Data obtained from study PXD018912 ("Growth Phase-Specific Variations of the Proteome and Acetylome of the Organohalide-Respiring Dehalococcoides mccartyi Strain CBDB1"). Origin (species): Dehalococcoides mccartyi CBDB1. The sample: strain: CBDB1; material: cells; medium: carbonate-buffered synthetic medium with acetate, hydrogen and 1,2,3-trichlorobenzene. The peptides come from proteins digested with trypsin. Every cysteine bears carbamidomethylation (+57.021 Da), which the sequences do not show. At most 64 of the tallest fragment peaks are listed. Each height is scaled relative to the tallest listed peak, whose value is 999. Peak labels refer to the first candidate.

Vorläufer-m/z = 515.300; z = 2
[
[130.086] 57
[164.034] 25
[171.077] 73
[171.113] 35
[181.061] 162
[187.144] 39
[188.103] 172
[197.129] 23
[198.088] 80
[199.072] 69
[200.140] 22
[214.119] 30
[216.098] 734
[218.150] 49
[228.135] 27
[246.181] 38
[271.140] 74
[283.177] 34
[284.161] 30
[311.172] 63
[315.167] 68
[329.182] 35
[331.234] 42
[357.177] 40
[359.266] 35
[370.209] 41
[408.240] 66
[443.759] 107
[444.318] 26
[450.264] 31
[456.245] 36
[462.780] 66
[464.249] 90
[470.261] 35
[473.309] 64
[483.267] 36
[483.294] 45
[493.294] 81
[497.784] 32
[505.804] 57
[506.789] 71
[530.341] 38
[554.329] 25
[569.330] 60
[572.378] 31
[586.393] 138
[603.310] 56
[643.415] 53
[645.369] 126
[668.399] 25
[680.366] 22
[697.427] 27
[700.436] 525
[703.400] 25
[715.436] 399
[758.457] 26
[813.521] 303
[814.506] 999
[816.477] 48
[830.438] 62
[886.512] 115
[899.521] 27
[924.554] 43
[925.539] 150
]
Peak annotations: 246.181 y2 +VK, 359.266 y3 +L, 473.309 y4 +N, 586.393 y5 +L, 715.436 y6 +E, 814.506 y7 +V, 216.098 b2 +SQ, 315.167 b3 +V, 130.086 y1-NH3, 697.427 y6-H2O, 924.554 y8-H2O, 925.539 y8-NH3, 462.780 y8-H2O^2, 198.088 b2-H2O, 199.072 b2-NH3, 188.103 a2, 506.789 prec-NH3^2, 200.140 int. QV-CO, 228.135 int. QV, 357.177 int. QVE, 456.245 int. VELN, 470.261 int. QVEL
Peptide matches: {"SQVELNLVK": 0.99}
Monoisotopic mass: 1028.5866 Da
Matched intensity: 54%
Cleavages seen: 6 of 8
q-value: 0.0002
Organism: Dehalococcoides mccartyi
Precursor neutral mass: 1028.585 Da
Order taken from the database: S1-Q2, V8-K9
Probable co-eluting peptide: NTLGAQILAK (2+, m/z 514.81): 218.150 y2, 329.182 b3, 331.234 y3, 444.318 y4, 572.378 y5, 643.415 y6, 700.436 y7, 813.521 y8